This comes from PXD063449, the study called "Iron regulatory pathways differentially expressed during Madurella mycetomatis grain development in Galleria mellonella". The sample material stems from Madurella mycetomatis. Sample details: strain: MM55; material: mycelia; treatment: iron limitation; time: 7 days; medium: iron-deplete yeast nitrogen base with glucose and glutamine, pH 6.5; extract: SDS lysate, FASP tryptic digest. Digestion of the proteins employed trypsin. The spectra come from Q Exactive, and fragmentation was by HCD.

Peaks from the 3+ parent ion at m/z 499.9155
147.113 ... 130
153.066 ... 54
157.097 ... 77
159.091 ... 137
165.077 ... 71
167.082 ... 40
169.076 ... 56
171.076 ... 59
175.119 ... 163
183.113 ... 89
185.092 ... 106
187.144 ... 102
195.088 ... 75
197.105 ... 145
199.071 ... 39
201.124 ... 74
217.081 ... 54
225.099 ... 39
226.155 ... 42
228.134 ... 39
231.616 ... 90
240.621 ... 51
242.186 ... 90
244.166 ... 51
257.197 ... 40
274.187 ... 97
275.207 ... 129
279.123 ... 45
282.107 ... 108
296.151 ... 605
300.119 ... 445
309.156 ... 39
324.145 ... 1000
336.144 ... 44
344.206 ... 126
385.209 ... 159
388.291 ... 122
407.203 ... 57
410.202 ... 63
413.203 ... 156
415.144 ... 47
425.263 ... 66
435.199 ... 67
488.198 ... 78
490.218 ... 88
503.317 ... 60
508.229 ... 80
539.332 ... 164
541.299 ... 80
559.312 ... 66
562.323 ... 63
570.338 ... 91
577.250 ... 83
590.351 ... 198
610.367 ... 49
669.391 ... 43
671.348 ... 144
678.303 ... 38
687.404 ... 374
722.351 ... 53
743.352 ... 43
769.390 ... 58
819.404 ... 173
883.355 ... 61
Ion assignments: y1 +K = 147.113; y2 +K = 275.207; y3 +L = 388.291; y4 +D = 503.317; y5 +S = 590.351; y6 +P = 687.404; y6²⁺ = 344.206; b2 +HW = 324.145; b4 +PS = 508.229; y2-H2O = 257.197; y6-H2O = 669.391; b4-H2O = 490.218; b5-H2O = 577.250; b6-H2O = 678.303; a2 = 296.151; int. PS-CO = 157.097; int. PS-H2O = 167.082; int. PS = 185.092; int. TD-H2O = 199.071; int. TD = 217.081; int. LK = 242.186; int. DPS-H2O = 282.107; int. DPS = 300.119; int. PSDL = 413.203; int. DPSD = 415.144; int. PSSTD = 488.198; int. PSDLK = 541.299; Imm-W = 159.091
Putative peptide: HWPSSTDPSDLKK 99%
Modifications: none
Monoisotopic mass: 1496.7260 Da
Cleavages seen: 8 of 12
Source protein: Glycerol 2-dehydrogenase (NADP(+)) (MMYC01_204901, A0A175W6C4)
Measured neutral mass: 1496.725 Da
Specificity: one end was not made by the enzyme
Order not fixed by the main ion series: H1-W2, P3-S4, S5-D7